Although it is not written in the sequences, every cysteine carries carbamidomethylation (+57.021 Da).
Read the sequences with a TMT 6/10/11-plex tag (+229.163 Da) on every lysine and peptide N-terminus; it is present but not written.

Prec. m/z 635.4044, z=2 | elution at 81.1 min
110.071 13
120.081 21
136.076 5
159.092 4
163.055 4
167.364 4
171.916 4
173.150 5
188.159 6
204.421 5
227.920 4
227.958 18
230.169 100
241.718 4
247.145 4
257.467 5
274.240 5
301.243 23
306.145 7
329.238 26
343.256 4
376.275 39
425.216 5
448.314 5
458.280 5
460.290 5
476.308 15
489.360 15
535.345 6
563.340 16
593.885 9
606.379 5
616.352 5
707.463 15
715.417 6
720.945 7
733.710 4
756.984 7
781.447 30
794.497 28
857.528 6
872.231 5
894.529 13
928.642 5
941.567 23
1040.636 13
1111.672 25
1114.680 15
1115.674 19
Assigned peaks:
y1 +K: 376.275
y2 +I: 489.360
y4 +AF: 707.463
y5 +S: 794.497
y6 +F: 941.567
b1 +V: 329.238
b2 +F: 476.308
b3 +S: 563.340
b5 +AF: 781.447
b6 +I: 894.529
a1: 301.243
a2: 448.314
a3: 535.345
int(FSA): 306.145
immonium F: 120.081
whole tag: 230.169
Candidate sequences:
  VFSAFIK (prob. 95%)
Formula: C57[13C]8H102N10[15N]2O13 | Explained intensity: 61% | Cleavages seen: 5 of 6 | Stretches of unproven order: A4-F5

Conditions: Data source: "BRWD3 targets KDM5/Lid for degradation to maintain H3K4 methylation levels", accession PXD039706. The sample is from Drosophila melanogaster. Sample details: material: embryos; time: 18-24 h after egg laying; extract: anti-HA immunoprecipitation; mixed conditions: BRWD3-HA IP and Oregon-R control IP, 3 replicates each. For digestion, trypsin was used. Precursors were fragmented using HCD; instrument: Orbitrap Fusion.